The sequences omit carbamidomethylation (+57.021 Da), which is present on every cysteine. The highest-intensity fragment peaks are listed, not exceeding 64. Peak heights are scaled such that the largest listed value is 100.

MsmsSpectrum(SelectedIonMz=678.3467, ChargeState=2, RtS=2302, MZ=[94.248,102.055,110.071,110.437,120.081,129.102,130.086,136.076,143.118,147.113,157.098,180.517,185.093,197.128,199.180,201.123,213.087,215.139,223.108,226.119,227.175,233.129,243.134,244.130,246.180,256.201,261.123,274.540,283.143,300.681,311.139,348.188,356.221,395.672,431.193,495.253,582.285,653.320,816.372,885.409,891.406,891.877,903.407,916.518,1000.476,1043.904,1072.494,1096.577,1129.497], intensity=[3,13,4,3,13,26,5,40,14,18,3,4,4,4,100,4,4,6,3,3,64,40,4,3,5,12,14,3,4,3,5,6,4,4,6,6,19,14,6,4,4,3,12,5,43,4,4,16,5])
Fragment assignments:
147.11: y1 +K
348.19: y3 +SN
495.25: y4 +F
582.29: y5 +S
653.32: y6 +A
903.41: y8 +SY
1000.48: y9 +P
1129.50: y10 +E
227.18: b2 +LL
356.22: b3 +E
129.10: y1-H2O
130.09: y1-NH3
244.13: y2-NH3
885.41: y8-H2O
199.18: a2
157.10: internal-PS-CO
185.09: internal-PS
215.14: internal-LE-CO
243.13: internal-LE
102.06: Imm-E
120.08: Imm-F
136.08: Imm-Y
Candidate: LLEPSYASFSNK
ID confidence: 0.99
Other possibilities: n/a
Chemical formula: C62H94N14O20
Precursor neutral mass: 1354.679 Da

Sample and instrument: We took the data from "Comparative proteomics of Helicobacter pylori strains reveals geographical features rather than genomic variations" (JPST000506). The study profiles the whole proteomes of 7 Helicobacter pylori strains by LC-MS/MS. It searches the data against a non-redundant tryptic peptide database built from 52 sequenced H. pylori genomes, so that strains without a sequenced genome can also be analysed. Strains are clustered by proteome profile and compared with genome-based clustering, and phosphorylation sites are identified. Experimental condition: organism: Helicobacter pylori. Digestion enzyme: trypsin.